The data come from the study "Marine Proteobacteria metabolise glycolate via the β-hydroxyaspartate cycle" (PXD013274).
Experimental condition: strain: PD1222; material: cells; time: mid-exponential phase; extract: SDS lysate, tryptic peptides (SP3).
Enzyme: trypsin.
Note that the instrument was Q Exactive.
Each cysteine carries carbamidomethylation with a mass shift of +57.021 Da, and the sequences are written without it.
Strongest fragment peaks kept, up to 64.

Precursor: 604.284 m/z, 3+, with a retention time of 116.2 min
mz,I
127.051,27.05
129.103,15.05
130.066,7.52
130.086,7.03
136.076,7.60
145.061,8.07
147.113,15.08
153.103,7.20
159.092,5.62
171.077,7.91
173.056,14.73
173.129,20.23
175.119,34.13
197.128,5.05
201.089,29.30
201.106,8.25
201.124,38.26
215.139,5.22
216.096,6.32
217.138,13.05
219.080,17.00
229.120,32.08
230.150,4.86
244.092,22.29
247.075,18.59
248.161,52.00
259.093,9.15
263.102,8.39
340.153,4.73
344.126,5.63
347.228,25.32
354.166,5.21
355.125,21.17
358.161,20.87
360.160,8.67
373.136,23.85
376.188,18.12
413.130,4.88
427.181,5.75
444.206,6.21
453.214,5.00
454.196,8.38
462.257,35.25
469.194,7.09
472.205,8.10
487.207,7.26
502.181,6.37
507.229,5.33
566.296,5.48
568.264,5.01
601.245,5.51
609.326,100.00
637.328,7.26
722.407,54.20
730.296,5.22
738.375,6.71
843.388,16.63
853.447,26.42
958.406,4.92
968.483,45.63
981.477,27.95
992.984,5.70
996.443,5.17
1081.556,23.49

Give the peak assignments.
147.113: y1 +K
248.161: y2 +T
347.228: y3 +V
462.257: y4 +D
609.326: y5 +F
722.407: y6 +L
853.447: y7 +M
968.483: y8 +D
1081.556: y9 +I
173.056: b2 +GD
244.092: b3 +A
373.136: b4 +E
472.205: b5 +V
601.245: b6 +E
730.296: b7 +E
843.388: b8 +I
958.406: b9 +D
129.103: y1-H2O
130.086: y1-NH3
230.150: y2-H2O
355.125: b4-H2O
454.196: b5-H2O
145.061: a2
216.096: a3
444.206: a5
201.089: int AE
219.080: int DM-CO
229.120: int EV
247.075: int DM
259.093: int EE
263.102: int FD
340.153: int EVE-H2O
358.161: int EVE
360.160: int IDM
376.188: int LFD
487.207: int EVEE
507.229: int DMLF

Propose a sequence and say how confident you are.
GDAEVEEIDMLFDVTK
Probability correct: 99%
Other contenders: none close
Further peaks fit a co-eluting peptide: LSPMDALHCVAHVGWTALYDR [z=4] - y1 175.119, b2 201.124, y4 566.296, y5 637.328, y6 738.375, y8 981.477